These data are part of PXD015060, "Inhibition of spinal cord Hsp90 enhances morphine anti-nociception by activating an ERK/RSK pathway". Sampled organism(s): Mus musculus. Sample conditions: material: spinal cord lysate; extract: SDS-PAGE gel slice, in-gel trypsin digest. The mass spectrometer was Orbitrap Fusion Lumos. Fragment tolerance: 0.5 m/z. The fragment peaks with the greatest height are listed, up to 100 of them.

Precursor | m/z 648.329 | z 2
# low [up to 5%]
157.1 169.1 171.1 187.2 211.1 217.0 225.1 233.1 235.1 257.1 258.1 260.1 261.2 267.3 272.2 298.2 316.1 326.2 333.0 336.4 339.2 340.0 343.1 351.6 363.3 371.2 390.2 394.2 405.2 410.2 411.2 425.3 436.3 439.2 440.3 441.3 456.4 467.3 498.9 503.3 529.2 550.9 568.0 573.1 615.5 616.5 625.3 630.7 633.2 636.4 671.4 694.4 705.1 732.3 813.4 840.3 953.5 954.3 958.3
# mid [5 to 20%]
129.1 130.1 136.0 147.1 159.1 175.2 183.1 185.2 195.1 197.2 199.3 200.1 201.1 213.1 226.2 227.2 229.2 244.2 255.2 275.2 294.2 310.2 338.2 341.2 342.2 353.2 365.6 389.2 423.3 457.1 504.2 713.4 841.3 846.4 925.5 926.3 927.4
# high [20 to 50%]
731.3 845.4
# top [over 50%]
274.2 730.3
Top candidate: (-17.03)-QLLIDPEDDVR, very strong, 99%
Elemental formula: C56H90N14O21 | Intensity explained: 42% | Bond coverage: 9 of 10 | Residues the ladder does not order: Q1-L2
Explained peaks: y1-H2O 157.1; y1 175.2; a2 197.2; b2 225.1; y2-NH3 257.1; y2 274.2; a3 310.2; b3 338.2; y6²⁺ 365.6; y3-H2O 371.2; y3 389.2; y3 13C 390.2; y4 504.2; y5 633.2; y6 730.3; y6 13C 731.3; y7 845.4; y8 958.3